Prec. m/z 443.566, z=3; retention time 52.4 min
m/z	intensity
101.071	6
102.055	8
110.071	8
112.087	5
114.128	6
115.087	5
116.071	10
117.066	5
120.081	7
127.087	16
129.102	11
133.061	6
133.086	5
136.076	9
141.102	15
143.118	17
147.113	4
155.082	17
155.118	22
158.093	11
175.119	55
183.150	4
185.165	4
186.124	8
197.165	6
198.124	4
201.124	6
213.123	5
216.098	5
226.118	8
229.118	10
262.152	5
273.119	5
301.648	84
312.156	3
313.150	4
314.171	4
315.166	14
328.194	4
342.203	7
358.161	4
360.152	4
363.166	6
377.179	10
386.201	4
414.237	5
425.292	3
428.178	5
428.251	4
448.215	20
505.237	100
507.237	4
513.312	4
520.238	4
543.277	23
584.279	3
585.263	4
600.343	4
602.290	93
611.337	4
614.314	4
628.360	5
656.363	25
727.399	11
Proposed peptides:
#1 [+57.0215]-KEVELAPGASDR, likely, 80%
#2 KE[+57.0215]VELAPGASDR, long shot, 5%
#3 something else, long shot, 15%
The fragments leave the site open.
Protein match: Protein-glutamine gamma-glutamyltransferase K (TGM1, P22735)
Marked peaks for the leading candidate: y1 at 175.12 | y3 at 377.18 | y4 at 448.22 | y5 at 505.24 | y6 at 602.29 | y6^2 at 301.65 | b1 at 186.12 | b2 at 315.17 | b3 at 414.24 | b4 at 543.28 | b5 at 656.36 | b6 at 727.40 | y1-NH3 at 158.09 | y2-NH3 at 273.12 | y3-NH3 at 360.15 | y4-NH3^2 at 216.10 | y6-H2O at 584.28 | y6-NH3 at 585.26 | int PG-CO at 127.09 | int PG at 155.08 | int EV-CO at 201.12 | int APG at 226.12 | int EV at 229.12 | int PGAS at 313.15 | int ELA at 314.17 | int VEL at 342.20 | int EVE at 358.16 | int PGASD at 428.18 | immonium E at 102.06 | immonium R-NH3 at 112.09

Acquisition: Species sampled: Homo sapiens. Sample details: material: skin stratum corneum (tape strip); clinical group: normal skin. The protease used was trypsin. The measurements used Q Exactive as the mass spectrometer and HCD for fragmentation.